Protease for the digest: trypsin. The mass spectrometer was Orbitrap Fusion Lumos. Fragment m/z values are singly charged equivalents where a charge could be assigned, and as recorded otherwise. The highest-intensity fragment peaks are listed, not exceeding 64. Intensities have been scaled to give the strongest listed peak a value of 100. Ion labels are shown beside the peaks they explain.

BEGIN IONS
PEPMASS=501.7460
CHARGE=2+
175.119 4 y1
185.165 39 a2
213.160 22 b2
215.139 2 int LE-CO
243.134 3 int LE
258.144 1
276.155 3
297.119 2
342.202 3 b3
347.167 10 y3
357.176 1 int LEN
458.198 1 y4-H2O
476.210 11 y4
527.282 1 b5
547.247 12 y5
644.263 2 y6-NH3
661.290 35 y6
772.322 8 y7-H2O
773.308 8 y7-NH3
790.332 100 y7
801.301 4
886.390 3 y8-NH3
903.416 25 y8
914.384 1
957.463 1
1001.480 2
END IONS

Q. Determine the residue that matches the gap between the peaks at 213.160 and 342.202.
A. The gap is 129.042, which matches glutamate (E), residue mass 129.043.

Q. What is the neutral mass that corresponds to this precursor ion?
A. The m/z less the proton mass (1.00728), all multiplied by 2, is 1001.477 Da.

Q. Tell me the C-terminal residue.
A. That is arginine (R).

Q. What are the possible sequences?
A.
1) VLENAEGDR 0.99

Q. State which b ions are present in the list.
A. b2, b3 and b5.